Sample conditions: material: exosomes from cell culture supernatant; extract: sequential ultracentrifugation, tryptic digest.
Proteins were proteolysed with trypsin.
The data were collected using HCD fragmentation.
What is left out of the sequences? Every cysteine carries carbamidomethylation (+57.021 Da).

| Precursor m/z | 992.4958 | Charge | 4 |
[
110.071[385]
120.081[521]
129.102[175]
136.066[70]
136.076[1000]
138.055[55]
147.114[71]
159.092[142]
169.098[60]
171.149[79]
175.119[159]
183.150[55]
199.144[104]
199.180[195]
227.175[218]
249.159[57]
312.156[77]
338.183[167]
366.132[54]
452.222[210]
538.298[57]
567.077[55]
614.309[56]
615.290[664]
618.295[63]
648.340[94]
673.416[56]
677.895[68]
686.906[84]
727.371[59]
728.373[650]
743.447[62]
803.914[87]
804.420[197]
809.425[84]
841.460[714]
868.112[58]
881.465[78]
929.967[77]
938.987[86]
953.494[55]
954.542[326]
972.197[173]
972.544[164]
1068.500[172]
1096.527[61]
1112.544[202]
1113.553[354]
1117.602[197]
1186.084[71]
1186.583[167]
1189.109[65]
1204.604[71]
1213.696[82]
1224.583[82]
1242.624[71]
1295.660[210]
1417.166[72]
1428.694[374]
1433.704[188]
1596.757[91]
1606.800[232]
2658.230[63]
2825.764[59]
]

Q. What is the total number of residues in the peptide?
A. 34 residues.

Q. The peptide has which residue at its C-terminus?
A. R, that is, arginine.

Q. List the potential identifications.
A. [Gln->pyro-Glu]-QIWRIEGSDKVPVDPATYGQFYGGDSYIILYNYR [90%]

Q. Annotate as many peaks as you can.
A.
175.119,y1+
338.183,y2+
452.222,y3+
615.290,y4+
728.373,y5+
841.460,y6+
954.542,y7+
1117.602,y8+
1433.704,y12+
1596.757,y13+
1096.527,y29+++
809.425,b6+
953.494,b8+
1068.500,b9+
1295.660,b11+
648.340,b11++
1606.800,b14+
803.914,b14++
1112.544,b20++
1186.084,b21++
929.967,b17-NH3++
1417.166,b26-NH3++
169.098,PA internal
199.180,II-CO internal
227.175,II internal
312.156,PVD internal
366.132,DSY internal
120.081,Imm-F
136.076,Imm-Y
159.092,Imm-W
1186.583,b21++ 13C

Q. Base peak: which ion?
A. m/z 136.076 is Imm-Y: the immonium ion of tyrosine.

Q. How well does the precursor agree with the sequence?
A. Theory gives m/z 992.4889; the error is then +7.0 ppm.